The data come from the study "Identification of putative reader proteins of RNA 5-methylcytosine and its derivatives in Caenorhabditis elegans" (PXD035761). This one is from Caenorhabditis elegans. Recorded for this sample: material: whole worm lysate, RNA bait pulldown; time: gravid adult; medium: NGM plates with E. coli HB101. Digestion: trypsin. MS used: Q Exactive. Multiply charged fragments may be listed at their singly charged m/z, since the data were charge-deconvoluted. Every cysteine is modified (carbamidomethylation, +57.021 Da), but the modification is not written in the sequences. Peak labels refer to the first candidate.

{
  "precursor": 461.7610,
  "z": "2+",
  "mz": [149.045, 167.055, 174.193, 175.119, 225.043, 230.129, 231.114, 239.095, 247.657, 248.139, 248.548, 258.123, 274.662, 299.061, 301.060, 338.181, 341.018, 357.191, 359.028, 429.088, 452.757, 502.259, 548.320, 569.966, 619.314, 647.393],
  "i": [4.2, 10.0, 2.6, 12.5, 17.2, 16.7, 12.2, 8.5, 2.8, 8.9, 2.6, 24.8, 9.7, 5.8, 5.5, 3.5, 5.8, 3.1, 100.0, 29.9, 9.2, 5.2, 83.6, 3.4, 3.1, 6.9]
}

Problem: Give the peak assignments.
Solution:
y1+ +R: 175.119
y2+ +Y: 338.181
y4+ +PL: 548.320
y4++: 274.662
y5+ +V: 647.393
b2-H2O+: 258.123
b3-H2O+: 357.191
a2+: 248.139
precursor-H2O++: 452.757

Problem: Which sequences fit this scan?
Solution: QFVPLYR
ID confidence: 0.95

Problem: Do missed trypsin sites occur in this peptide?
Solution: No site was missed.

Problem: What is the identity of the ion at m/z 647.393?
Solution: At m/z 647.393: y5+, corresponding to the last 5 residues (VPLYR), charge 1+.

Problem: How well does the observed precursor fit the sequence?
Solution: Theory gives m/z 461.7609; the error is then +0.2 ppm.